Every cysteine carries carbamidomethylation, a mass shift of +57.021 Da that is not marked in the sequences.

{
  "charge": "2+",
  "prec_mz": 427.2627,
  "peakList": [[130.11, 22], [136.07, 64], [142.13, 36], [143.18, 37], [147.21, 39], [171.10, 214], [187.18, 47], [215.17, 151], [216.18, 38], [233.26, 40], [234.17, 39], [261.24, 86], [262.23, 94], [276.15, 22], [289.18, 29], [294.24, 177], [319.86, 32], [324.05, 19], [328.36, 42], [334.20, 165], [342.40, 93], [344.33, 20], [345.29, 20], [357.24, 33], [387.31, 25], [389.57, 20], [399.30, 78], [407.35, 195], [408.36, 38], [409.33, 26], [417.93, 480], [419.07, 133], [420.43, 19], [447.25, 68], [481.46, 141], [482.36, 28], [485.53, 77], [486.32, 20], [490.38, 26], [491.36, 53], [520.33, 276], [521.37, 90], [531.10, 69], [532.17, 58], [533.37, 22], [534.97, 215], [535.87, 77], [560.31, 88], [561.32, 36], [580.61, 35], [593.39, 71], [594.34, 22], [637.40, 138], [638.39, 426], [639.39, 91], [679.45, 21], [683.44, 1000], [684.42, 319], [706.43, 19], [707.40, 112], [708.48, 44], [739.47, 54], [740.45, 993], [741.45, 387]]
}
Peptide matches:
  LGYLLFK | 0.99
Modifications: none | Molecular formula: C44H68N8O9 | Theoretical neutral mass: 852.5109 Da | Precursor mass error: -0.1 ppm | Explained intensity: 65% | Precursor neutral mass: 852.511 Da | Residues whose order the peaks leave open: none
Fragment annotation: y1-17 = 130.11; Y immonium = 136.07; a2 = 143.18; y1 = 147.21; b2 = 171.10; y2-18 = 276.15; y2 = 294.24; b3 = 334.20; y5^2 = 342.40; y3 = 407.35; y3 M+1 = 408.36; precursor-18^2 = 417.93; b4 = 447.25; y4 = 520.33; y4 M+1 = 521.37; b5 = 560.31; b5 M+1 = 561.32; a6 = 679.45; y5 = 683.44; y5 M+1 = 684.42; b6 = 707.40; b6 M+1 = 708.48; y6 = 740.45; y6 M+1 = 741.45

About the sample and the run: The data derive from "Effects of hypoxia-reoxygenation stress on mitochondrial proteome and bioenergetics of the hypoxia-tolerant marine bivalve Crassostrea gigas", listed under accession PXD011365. The sample was taken from Magallana gigas. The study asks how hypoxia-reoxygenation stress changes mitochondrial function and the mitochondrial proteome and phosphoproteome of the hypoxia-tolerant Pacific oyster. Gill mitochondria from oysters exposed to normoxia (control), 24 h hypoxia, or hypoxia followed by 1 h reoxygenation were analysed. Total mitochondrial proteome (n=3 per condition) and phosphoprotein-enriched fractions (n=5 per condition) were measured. Conditions of this sample: material: gill mitochondria; extract: phosphoprotein-enriched mitochondrial proteins. Digestion was done with trypsin. Expect fragment mass errors of up to 0.5 m/z.